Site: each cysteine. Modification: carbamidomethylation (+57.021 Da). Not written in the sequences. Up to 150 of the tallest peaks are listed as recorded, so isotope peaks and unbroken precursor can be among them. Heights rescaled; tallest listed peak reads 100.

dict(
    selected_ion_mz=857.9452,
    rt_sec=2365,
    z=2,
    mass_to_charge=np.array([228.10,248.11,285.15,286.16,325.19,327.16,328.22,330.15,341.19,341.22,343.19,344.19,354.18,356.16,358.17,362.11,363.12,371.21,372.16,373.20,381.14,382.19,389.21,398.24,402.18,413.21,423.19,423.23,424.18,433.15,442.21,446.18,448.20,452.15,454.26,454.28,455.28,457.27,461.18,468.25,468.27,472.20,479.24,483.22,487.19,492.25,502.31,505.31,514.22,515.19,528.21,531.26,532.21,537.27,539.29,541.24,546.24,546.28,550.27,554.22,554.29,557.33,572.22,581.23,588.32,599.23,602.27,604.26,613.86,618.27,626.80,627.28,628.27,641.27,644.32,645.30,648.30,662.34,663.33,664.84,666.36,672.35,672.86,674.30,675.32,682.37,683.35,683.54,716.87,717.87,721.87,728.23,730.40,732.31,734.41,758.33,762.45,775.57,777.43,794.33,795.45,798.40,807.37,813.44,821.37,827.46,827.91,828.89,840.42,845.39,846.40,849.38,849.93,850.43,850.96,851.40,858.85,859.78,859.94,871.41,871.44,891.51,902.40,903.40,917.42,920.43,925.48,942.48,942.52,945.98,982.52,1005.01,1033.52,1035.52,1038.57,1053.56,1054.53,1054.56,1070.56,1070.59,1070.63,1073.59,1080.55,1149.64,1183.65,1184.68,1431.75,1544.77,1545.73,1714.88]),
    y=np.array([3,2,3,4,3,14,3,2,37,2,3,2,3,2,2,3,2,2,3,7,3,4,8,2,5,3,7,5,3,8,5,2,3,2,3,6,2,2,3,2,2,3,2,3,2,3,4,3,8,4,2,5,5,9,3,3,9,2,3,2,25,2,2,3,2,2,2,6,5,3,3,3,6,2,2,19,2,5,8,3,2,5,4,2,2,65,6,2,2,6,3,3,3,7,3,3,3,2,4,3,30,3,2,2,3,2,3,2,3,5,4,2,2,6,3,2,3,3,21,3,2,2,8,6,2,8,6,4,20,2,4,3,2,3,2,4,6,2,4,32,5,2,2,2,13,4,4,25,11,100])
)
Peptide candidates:
  AVNSCIQFLPMLHGK [99%]
Mods: only the fixed ones
Theoretical neutral mass: 1713.8695 Da
Precursor error: +3.7 ppm
Explained intensity: 47%
From protein: Xanthine dehydrogenase small subunit (CCNA_02702, A0A0H3CB95)
Location: 66-80
Neutral mass: 1713.876 Da
Residues whose order the peaks leave open: A1-V2, P10-M11, H13-K15
What each peak is: y3 341.19, y4 454.28, y6 682.37, y7 795.45, y8 942.52, y9 1070.59, y10 1183.65, y11++ 672.35, y13 1544.77, b3 285.15, b5 532.21, b6 645.30, b8 920.43, b9 1033.52, y8-NH3 925.48, y9-NH3 1053.56, b4-H2O 354.18, b5-NH3 515.19, b6-H2O 627.28, b6-NH3 628.27, b8-H2O 902.40, parent 1714.88, internal NSC 362.11, y4 M+1 455.28, b8-H2O M+1 903.40, y9-NH3 M+1 1054.56

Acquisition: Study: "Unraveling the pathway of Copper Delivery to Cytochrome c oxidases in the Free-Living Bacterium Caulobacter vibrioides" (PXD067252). organism=Caulobacter vibrioides NA1000. Sample details: strain: NA1000; material: whole cells. Proteolysis: trypsin. Source instrument: timsTOF Pro.